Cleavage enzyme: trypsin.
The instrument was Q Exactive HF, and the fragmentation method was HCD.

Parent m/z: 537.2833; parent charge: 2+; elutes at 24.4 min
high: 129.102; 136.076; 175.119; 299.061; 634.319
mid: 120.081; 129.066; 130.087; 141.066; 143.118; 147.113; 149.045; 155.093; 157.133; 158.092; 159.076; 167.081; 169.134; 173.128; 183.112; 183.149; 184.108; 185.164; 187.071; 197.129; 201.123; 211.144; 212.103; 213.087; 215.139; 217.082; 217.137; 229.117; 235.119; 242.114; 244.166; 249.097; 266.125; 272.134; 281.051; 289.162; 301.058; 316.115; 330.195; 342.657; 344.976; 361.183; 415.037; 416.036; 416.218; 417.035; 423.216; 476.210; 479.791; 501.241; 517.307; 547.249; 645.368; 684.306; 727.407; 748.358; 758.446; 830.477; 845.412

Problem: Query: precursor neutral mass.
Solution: 1072.552 Da = 2 × (m/z − 1.00728).

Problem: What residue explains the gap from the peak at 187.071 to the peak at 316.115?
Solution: A residue mass of 129.043, that of glutamate (E), matches the observed gap of 129.044.

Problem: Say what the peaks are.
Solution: y1 175.119, y5 517.307, y6 645.368, y7 758.446, b2 187.071, b3 316.115, y1-17 158.092, a2 159.076

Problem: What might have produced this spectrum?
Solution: ADEIQTGLAR (confident)

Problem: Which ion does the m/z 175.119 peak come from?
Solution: At m/z 175.119: y1, corresponding to the last residue (R), charge 1+.

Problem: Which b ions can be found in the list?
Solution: b2 and b3.